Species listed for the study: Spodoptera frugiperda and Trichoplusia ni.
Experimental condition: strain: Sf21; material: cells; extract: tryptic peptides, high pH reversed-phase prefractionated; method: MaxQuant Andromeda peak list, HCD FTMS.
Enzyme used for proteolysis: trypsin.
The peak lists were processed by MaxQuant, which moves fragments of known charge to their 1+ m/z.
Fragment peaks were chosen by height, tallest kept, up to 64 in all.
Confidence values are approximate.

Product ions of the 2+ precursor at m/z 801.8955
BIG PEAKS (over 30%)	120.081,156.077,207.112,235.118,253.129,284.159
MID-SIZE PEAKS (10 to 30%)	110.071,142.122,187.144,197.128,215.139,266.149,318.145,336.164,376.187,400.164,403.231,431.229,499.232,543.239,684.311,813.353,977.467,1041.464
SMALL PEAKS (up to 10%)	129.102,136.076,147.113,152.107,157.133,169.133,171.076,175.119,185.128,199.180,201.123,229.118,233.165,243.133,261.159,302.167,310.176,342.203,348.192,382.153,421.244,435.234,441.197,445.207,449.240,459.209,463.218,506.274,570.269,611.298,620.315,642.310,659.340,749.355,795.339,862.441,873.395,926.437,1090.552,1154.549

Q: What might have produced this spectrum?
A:
- LTSFLDLENAVM[Oxidation]PH 99%

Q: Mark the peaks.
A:
* 110.071 = immonium H
* 120.081 = immonium F
* 156.077 = y1
* 187.144 = a2
* 197.128 = b2-18
* 201.123 = LD-28 internal
* 215.139 = b2
* 229.118 = LD internal
* 233.165 = FL-28 internal
* 235.118 = y2-18
* 243.133 = LE internal
* 253.129 = y2
* 261.159 = FL internal
* 284.159 = b3-18
* 302.167 = b3
* 318.145 = AVM[Oxidation] internal
* 336.164 = y3-64
* 342.203 = LDL internal
* 348.192 = SFL internal
* 376.187 = FLD internal
* 382.153 = y3-18
* 400.164 = y3
* 421.244 = a4
* 431.229 = b4-18
* 435.234 = y4-64
* 449.240 = b4
* 463.218 = SFLD internal
* 499.232 = y4
* 506.274 = y5-64
* 570.269 = y5
* 620.315 = y6-64
* 642.310 = y11-18^2
* 659.340 = b6-18
* 684.311 = y6
* 749.355 = y7-64
* 795.339 = y7-18
* 813.353 = y7
* 862.441 = y8-64
* 926.437 = y8
* 977.467 = y9-64
* 1041.464 = y9
* 1090.552 = y10-64
* 1154.549 = y10

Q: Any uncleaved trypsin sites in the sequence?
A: No.

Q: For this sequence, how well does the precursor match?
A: Calc. m/z 801.8952, error +0.3 ppm.